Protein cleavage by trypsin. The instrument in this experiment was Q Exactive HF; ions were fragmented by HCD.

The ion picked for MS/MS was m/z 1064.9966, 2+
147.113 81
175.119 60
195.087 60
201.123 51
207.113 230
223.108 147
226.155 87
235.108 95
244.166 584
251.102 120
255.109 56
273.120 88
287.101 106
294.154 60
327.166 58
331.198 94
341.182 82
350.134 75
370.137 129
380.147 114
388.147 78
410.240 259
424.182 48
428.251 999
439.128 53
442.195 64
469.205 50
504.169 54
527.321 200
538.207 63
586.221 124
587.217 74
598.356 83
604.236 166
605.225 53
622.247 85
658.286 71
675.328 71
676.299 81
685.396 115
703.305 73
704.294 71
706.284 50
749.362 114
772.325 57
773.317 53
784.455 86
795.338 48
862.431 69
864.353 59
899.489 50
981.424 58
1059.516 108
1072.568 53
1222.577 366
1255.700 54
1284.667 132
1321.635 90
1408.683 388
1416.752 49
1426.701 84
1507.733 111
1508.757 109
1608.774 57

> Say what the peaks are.
147.113 → y1 +K
244.166 → y2 +P
331.198 → y3 +S
428.251 → y4 +P
527.321 → y5 +V
598.356 → y6 +A
685.396 → y7 +S
784.455 → y8 +V
899.489 → y9 +D
1059.516 → y10 +C[Carbamidomethyl]
1222.577 → y11 +Y
1321.635 → y12 +V
1408.683 → y13 +S
1507.733 → y14 +V
1608.774 → y15 +T
235.108 → b2 +SF
350.134 → b3 +D
622.247 → b6 +GNT
226.155 → y2-H2O
410.240 → y4-H2O
504.169 → b5-NH3
604.236 → b6-H2O
605.225 → b6-NH3
703.305 → b7-H2O
704.294 → b7-NH3
207.113 → a2
201.123 → internal TV
255.109 → internal GNT-H2O
273.120 → internal GNT
287.101 → internal DGN
388.147 → internal DGNT
439.128 → internal YC[Carbamidomethyl]D

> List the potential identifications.
SFDGNTVSVYC[Carbamidomethyl]DVSAVPSPK
Posterior probability: 99%

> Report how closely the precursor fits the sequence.
By calculation the m/z is 1064.9964, which means an error of +0.2 ppm.